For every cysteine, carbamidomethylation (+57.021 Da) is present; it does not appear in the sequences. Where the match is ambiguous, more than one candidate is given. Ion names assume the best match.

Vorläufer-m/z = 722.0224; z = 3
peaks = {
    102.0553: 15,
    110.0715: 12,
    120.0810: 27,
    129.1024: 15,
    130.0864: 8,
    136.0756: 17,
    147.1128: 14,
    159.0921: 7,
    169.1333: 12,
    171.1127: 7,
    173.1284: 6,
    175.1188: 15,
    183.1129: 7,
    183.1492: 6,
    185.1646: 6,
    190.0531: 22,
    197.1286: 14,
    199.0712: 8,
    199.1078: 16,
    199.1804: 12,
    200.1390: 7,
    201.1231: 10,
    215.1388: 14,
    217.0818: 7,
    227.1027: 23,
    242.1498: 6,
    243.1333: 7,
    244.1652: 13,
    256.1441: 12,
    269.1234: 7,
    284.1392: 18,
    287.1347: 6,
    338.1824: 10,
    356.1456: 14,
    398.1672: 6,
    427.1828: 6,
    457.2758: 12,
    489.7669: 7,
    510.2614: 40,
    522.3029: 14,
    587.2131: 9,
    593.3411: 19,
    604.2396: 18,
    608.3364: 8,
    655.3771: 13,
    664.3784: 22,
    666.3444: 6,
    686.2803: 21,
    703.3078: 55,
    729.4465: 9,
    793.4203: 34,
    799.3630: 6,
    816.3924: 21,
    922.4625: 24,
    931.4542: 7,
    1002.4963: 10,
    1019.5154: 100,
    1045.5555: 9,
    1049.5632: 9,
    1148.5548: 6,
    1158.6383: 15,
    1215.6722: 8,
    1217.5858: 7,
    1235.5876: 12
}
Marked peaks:
- y1, 175.1188
- y2, 338.1824
- y4, 522.3029
- y5, 593.3411
- y6, 664.3784
- y7, 793.4203
- y8, 922.4625
- y9, 1019.5154
- y9^2, 510.2614
- y10, 1148.5548
- y11, 1235.5876
- y9-NH3, 1002.4963
- y11-H2O, 1217.5858
- int LS-CO, 173.1284
- int LS-H2O, 183.1129
- int SE-H2O, 199.0712
- int EP-CO, 199.1078
- int LS, 201.1231
- int SE, 217.0818
- int EP, 227.1027
- int EPE, 356.1456
- int PEEA, 427.1828
- imm E, 102.0553
- imm Y, 136.0756
Best candidate: (+43.01)-M(+15.99)ERQVLLSEPEEAAALYR - 90%
Precursor error: -8.1 ppm; Matched intensity: 47%; From protein: Acylamino-acid-releasing enzyme (APEH, P13798); Organism: Homo sapiens; Order taken from the database: M1-L7, A15-L16

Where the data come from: The analysed material came from Homo sapiens. The proteins underwent trypsin digestion. MS2 fragmentation method: HCD.